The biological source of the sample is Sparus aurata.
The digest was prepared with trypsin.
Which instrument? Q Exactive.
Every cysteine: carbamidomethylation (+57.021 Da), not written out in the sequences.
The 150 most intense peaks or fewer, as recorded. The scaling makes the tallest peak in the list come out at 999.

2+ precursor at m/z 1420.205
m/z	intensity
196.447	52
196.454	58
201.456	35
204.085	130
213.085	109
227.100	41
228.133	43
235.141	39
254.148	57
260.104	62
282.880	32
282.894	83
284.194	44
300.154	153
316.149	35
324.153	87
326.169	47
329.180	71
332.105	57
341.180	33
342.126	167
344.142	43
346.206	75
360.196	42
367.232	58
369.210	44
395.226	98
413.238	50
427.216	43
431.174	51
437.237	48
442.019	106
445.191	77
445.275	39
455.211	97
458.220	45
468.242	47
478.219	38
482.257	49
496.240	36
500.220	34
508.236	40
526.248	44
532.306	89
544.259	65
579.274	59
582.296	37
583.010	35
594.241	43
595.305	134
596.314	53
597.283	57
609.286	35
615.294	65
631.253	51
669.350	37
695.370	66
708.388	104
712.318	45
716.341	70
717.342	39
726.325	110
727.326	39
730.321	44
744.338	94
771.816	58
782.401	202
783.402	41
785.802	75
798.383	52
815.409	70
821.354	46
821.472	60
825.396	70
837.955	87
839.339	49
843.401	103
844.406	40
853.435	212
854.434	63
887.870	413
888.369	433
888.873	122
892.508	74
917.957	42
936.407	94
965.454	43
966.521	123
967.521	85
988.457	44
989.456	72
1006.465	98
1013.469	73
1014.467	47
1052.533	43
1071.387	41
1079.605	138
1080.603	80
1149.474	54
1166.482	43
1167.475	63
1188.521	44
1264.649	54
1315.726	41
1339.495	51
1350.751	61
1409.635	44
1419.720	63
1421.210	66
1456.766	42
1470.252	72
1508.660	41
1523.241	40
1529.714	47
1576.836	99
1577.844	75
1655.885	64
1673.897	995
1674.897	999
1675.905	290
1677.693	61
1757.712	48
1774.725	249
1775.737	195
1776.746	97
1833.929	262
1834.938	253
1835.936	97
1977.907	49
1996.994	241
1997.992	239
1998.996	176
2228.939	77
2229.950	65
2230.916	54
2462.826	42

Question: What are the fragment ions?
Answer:
- 346.21: y3 +QAK
- 445.28: y4 +V
- 532.31: y5 +S
- 695.37: y6 +Y
- 782.40: y7 +S
- 853.44: y8 +A
- 966.52: y9 +L
- 1079.61: y10 +L
- 1350.75: y13 +TAV
- 1576.84: y15 +PE
- 1673.90: y16 +P
- 1833.93: y17 +C
- 1996.99: y18 +Y
- 300.15: b3 +EGI
- 413.24: b4 +L
- 615.29: b6 +SD
- 744.34: b7 +E
- 843.40: b8 +V
- 1006.47: b9 +Y
- 329.18: y3-NH3
- 1655.89: y16-H2O
- 395.23: b4-H2O
- 482.26: b5-H2O
- 597.28: b6-H2O
- 726.33: b7-H2O
- 825.40: b8-H2O
- 988.46: b9-H2O
- 716.34: a7
- 815.41: a8
- 227.10: internal-PE
- 228.13: internal-VQ
- 284.19: internal-GIL
- 316.15: internal-LSD
- 324.15: internal-PPE
- 332.11: internal-SDE
- 344.14: internal-DEV
- 431.17: internal-SDEV
- 445.19: internal-LSDE
- 496.24: internal-PPETA
- 595.31: internal-PPETAV
- 717.34: a7 13C
- 727.33: b7-H2O 13C
- 783.40: y7 13C
- 844.41: b8 13C
- 854.43: y8 13C
- 967.52: y9 13C
- 1080.60: y10 13C
- 1577.84: y15 13C
- 1674.90: y16 13C
- 1675.91: y16 13C2
- 1834.94: y17 13C
- 1835.94: y17 13C2
- 1997.99: y18 13C
- 1999.00: y18 13C2

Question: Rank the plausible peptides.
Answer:
1) EGILSDEVYCPPETAVLLASYSVQAK, high, 99%

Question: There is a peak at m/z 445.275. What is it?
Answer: That's y4 at m/z 445.275, in other words the last 4 residues (VQAK), charge 1+.

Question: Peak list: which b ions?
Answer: b3, b4, b6, b7, b8 and b9.